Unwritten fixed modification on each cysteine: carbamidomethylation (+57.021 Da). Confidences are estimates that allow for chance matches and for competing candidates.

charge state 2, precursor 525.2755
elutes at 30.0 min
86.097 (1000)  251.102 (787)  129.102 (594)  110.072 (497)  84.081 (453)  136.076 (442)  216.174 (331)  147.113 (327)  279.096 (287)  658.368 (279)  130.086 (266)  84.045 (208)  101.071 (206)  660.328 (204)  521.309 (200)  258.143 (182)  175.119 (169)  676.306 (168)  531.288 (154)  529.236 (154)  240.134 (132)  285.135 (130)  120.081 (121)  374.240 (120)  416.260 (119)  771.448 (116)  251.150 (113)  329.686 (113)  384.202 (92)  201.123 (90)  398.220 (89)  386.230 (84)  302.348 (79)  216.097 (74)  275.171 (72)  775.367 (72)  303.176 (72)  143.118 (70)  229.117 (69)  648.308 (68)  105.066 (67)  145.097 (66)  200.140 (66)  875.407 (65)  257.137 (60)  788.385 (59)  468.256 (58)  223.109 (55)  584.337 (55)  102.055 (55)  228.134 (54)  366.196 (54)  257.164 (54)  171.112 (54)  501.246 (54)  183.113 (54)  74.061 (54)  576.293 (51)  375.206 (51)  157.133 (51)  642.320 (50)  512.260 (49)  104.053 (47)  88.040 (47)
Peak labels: imm Q-NH3 = 84.045, imm K-NH3 = 84.081, imm L/I = 86.097, a1 = 88.040, imm Q = 101.071, imm H = 110.072, imm F = 120.081, y1-H2O = 129.102, y1-NH3 = 130.086, imm Y = 136.076, y1 = 147.113, int. VQ-CO = 200.140, int. VQ = 228.134, a2 = 251.102, int. LH = 251.150, int. HF-CO = 257.137, y2-NH3 = 258.143, y2 = 275.171, b2 = 279.096, int. HF = 285.135, y5 2+ = 329.686, y3 = 374.240, int. HFV = 384.202, y6 2+ = 386.230, int. LHF = 398.220, a4 = 501.246, int. HFVQ = 512.260, y4 = 521.309, b4 = 529.236, a5 = 648.308, y5 = 658.368, b5 = 676.306, y6 = 771.448, b6 = 775.367
Leading candidate: DYLHFVQK (very strong)
Modifications: none
Monoisotopic mass: 1048.5342 Da
Error: +2.2 ppm
Explained intensity: 75%
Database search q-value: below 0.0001
Species: Giardia duodenalis
Precursor neutral mass: 1048.536 Da
Order not shown by the fragments: D1-Y2

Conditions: The sample was sourced from Giardia duodenalis assemblage B. Conditions of this sample: strain: WBC6; material: trophozoites; genotype: wild type (untransfected); medium: modified TYI-S-33. The protein sample was treated with trypsin for digestion. Acquisition details: instrument Q Exactive HF, fragmentation HCD.